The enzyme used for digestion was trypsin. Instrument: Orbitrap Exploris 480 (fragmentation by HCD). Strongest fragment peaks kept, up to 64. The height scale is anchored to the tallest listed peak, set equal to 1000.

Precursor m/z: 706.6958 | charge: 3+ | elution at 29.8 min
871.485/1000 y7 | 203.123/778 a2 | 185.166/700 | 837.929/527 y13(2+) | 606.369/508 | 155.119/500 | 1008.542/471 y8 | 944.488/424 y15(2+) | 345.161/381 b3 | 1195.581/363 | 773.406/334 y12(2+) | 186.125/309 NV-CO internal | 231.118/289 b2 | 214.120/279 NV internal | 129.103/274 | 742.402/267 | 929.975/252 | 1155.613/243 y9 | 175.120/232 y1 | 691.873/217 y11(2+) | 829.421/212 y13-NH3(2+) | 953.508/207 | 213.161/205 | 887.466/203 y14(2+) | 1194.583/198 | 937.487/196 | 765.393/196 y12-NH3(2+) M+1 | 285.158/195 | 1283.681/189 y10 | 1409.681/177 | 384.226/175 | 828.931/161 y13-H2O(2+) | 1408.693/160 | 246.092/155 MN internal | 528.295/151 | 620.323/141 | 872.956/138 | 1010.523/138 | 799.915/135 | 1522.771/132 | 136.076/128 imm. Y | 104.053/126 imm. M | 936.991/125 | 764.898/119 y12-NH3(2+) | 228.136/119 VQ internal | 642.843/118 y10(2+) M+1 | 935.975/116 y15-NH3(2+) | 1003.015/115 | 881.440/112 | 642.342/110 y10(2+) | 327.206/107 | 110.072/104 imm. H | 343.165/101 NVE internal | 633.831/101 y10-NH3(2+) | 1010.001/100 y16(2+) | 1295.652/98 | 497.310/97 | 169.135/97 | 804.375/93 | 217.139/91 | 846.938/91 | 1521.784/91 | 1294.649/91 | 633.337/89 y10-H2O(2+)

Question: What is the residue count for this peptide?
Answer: Number of residues: 17.

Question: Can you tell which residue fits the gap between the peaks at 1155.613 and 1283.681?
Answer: The spacing of 128.068 matches glutamine (Q), whose residue mass is 128.059.

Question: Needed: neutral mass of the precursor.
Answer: 2117.066 Da [(m/z − 1.00728) × 3].

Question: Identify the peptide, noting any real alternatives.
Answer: VMNVEYVQFHPTTLFHR (99%)

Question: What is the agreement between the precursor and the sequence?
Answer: Referenced to the computed m/z of 706.6912, the error is +6.6 ppm.

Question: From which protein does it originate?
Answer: L-aspartate oxidase (nadB, A0A4P6HL14, Solidesulfovibrio carbinolicus), residues 239 to 255.

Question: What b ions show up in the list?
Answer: b2 and b3.